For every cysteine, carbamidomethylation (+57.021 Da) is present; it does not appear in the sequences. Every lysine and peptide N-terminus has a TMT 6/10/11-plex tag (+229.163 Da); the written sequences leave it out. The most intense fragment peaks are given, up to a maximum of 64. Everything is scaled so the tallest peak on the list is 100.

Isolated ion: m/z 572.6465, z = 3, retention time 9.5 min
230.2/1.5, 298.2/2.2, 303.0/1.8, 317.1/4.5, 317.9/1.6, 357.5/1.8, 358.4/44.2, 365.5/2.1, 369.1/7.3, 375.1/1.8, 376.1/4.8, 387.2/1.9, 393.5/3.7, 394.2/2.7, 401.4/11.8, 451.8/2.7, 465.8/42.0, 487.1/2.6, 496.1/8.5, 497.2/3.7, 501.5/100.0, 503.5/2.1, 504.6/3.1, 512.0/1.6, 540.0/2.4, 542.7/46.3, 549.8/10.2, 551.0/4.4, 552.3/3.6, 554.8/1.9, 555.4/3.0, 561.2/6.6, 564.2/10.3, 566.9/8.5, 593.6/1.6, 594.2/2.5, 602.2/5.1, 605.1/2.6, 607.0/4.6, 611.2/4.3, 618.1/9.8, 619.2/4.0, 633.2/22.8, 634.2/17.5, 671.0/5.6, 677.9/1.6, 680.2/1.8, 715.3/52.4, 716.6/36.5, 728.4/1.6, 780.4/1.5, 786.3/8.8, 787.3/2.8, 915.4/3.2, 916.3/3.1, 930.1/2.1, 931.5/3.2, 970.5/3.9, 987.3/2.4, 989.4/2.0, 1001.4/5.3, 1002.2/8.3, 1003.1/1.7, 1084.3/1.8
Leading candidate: EHHPAEAPGGQK (confident)
Modified residues: only the fixed ones | Formula: C69[13C]8H120N20[15N]2O22 | Monoisotopic mass: 1714.9157 Da | Precursor mass error: +1.2 ppm | Intensity explained: 70% | From protein: Calmodulin-regulated spectrin-associated protein 2 (Camsap2, Q8C1B1) | Protein positions: 204-215 | Organism: Mus musculus
Fragment annotation: 376.1: y(1) | 561.2: y(3) | 618.1: y(4) | 715.3: y(5) | 358.4: y(5)^2 | 786.3: y(6) | 393.5: y(6)^2 | 915.4: y(7) | 542.7: y(9)^2 | 496.1: b(2) | 633.2: b(3) | 317.1: b(3)^2 | 465.8: b(6)^2 | 1001.4: b(7) | 501.5: b(7)^2 | 549.8: b(8)^2 | 605.1: a(3) | 401.4: b(5)^2 or y(10)-18^3 | 566.9: p-18^3 | 497.2: b(2) iso1 | 619.2: y(4) iso1 | 787.3: y(6) iso1

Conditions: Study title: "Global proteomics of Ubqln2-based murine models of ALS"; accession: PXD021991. The study's record names Homo sapiens and Mus musculus. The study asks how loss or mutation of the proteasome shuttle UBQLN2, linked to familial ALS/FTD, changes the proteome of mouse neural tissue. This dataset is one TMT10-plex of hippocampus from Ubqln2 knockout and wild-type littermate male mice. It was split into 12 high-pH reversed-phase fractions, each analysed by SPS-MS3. Recorded for this sample: material: hippocampus; tmt channels: Ubqln2 knockout and wild type littermates mixed; method: TMT10-plex SPS-MS3, Orbitrap Fusion; fraction: 7. Proteolysis was carried out with trypsin. Precursor fragmentation: CID. Fragment tolerance: 0.5 m/z.